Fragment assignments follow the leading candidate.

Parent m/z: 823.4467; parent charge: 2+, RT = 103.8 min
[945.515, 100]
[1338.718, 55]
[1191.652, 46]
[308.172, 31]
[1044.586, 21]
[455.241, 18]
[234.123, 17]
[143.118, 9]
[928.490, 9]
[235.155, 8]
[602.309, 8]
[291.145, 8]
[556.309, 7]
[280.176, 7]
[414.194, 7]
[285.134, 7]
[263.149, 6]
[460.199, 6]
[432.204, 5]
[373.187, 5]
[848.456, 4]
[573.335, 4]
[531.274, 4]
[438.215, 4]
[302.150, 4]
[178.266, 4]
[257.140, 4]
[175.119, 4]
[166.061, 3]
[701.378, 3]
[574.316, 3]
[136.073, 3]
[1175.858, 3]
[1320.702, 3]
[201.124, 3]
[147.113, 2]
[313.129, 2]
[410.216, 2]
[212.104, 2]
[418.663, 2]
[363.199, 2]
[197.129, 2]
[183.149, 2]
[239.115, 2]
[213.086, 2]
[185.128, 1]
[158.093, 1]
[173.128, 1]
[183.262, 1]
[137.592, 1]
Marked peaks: y1 +R at 175.119, y3 +TS at 363.199, y5 +PL at 573.335, y8 +GFA at 848.456, y9 +P at 945.515, y10 +V at 1044.586, y11 +F at 1191.652, y12 +F at 1338.718, b2 +LH[+57.0215] at 308.172, b3 +F at 455.241, b4 +F at 602.309, b5 +V at 701.378, y1-NH3 at 158.093, y5-NH3 at 556.309, y9-NH3 at 928.490, y12-H2O at 1320.702, a2 at 280.176, a4 at 574.316, int VP at 197.129, int PGF at 302.150, int PGFA at 373.187
Peptide: LH[+57.0215]FFVPGFAPLTSR
Confidence: toss-up
Other candidates: [+57.0215]-LHFFVPGFAPLTSR, long shot
Positional isomers that this scan does not fully resolve.

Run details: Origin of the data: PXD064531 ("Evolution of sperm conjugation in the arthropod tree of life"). Experimental condition: organism: Cuerna striata; material: spermatostyles (pooled from several males); extract: SDS-PAGE gel slice, in-gel tryptic digest; fraction: gel slice 3. enzyme=trypsin. The measurements were made on Orbitrap Fusion Lumos.